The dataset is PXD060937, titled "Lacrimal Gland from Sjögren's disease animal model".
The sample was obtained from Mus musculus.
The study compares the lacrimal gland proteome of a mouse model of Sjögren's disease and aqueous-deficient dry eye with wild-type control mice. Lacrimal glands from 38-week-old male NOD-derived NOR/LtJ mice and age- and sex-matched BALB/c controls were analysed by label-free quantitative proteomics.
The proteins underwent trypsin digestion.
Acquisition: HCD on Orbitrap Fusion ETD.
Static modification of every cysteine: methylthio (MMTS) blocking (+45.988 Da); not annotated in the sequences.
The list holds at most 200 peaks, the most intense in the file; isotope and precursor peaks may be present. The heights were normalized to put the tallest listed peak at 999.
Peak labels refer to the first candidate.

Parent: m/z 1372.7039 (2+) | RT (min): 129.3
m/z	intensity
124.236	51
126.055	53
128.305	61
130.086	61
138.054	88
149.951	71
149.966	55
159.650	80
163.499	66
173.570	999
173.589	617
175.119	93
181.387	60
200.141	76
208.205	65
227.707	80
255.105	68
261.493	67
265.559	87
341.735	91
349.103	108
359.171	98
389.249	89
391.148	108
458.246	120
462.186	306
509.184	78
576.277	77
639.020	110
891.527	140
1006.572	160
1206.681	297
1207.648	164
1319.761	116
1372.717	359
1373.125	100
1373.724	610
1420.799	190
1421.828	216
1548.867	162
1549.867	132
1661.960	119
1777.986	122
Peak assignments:
- y1 +R, 175.119
- y3 +LT, 389.249
- y7, 891.527
- y8 +D, 1006.572
- y10 +SL, 1206.681
- y11 +L, 1319.761
- y12 +T, 1420.799
- y13 +Q, 1548.867
- y14 +L, 1661.960
- b3 +ICQ, 391.148
- b4 +A, 462.186
- internal CQA, 349.103
- y13 isotope, 1549.867
Best hit: ICQAIETYDLQTLSLDFLELLTR
Reliability: fairly high, 90%
Mods: only the fixed ones
Chemical formula: C122H198N28O39S2
Error: +4.4 ppm
Cleavages seen: 11 of 22
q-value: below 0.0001
Precursor neutral mass: 2743.393 Da
Residues the ladder does not order: I1-Q3, I5-D9, S14-L15, F17-L20, L21-T22